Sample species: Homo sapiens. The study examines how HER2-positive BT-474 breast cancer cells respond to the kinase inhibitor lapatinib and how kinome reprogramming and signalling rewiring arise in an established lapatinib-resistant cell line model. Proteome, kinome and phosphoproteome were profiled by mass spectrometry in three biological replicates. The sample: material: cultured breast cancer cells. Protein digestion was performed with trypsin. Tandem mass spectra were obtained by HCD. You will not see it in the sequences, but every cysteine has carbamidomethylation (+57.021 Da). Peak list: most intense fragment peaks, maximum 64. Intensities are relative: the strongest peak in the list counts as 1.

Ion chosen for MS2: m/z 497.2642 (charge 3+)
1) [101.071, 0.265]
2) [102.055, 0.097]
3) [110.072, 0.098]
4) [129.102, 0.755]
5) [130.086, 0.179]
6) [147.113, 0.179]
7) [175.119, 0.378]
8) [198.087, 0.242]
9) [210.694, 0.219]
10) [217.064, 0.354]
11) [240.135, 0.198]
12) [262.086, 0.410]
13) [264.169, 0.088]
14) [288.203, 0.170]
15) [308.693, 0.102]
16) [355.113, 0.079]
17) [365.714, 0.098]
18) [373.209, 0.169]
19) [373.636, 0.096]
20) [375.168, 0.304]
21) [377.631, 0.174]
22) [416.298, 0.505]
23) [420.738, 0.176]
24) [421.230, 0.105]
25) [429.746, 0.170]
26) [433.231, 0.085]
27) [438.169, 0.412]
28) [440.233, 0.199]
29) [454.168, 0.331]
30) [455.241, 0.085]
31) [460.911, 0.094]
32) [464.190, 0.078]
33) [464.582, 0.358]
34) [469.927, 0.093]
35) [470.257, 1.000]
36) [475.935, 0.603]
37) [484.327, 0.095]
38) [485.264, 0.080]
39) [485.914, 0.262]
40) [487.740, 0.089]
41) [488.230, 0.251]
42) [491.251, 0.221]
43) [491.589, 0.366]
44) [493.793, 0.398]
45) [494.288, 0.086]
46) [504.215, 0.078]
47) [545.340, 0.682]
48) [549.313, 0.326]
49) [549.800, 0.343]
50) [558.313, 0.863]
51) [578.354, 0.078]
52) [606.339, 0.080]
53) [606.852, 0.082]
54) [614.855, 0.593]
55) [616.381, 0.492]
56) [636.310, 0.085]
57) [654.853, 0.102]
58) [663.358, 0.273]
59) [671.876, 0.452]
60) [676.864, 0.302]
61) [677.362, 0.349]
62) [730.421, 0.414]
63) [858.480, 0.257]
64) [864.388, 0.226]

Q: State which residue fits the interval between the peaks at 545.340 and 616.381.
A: The separation is 71.041, consistent with alanine (A) at residue mass 71.037.

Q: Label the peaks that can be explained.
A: {"147.11": "y1 +K", "416.30": "y3 +LR", "545.34": "y4 +E", "616.38": "y5 +A", "308.69": "y5++", "730.42": "y6 +N", "365.71": "y6++", "858.48": "y7 +Q", "429.75": "y7++", "493.79": "y8++ +K", "558.31": "y9++ +E", "614.86": "y10++ +L", "671.88": "y11++ +N", "262.09": "b2 +M(ox)N", "375.17": "b3 +L", "504.22": "b4 +E", "129.10": "y1-H2O", "130.09": "y1-NH3", "264.17": "y4-H2O++", "420.74": "y7-H2O++", "421.23": "y7-NH3++", "549.80": "y9-NH3++", "606.34": "y10-NH3++", "663.36": "y11-NH3++", "198.09": "b2-CH4SO", "475.94": "prec-CH4SO+++", "491.59": "prec-NH3+++", "101.07": "Q immonium", "102.06": "E immonium"}

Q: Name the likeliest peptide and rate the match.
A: M(ox)NLEKQNAELRK
Chance of being right: 99%